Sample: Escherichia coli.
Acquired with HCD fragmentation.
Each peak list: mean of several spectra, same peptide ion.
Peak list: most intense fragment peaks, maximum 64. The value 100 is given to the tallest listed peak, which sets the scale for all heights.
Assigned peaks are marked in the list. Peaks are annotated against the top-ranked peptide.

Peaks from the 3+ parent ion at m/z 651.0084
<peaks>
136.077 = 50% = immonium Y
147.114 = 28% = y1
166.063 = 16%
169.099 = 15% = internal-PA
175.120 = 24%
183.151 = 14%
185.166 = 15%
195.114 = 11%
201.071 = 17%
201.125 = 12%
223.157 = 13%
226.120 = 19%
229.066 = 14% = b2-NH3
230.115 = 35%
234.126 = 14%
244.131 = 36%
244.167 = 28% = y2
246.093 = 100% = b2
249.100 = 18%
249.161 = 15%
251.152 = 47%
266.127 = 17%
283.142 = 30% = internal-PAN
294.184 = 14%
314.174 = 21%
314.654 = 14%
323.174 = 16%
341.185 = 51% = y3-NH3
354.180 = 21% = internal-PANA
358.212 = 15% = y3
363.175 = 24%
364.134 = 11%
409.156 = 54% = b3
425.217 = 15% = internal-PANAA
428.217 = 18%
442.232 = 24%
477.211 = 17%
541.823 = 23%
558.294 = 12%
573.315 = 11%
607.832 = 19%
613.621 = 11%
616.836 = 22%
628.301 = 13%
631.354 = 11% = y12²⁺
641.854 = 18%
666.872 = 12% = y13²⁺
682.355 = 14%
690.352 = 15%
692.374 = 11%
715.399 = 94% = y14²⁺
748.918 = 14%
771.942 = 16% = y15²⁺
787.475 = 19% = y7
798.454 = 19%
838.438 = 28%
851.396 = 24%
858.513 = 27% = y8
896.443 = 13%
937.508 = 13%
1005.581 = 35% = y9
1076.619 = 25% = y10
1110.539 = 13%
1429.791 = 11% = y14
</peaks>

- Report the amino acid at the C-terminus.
  K, that is, lysine.

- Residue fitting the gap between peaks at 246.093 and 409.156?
  The interval measures 163.063 and matches tyrosine (Y), residue mass 163.063.

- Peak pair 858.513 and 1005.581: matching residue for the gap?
  Here the gap is 147.068, a match for phenylalanine (F) with its residue mass of 147.068.

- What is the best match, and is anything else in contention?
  {"MNYLPANAAFASTLKNPK": "firm"}

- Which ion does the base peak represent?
  The signal at m/z 246.093 is annotated b2: the first 2 residues (MN), charge 1+.

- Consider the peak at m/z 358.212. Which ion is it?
  That's y3 at m/z 358.212, in other words the last 3 residues (NPK), charge 1+.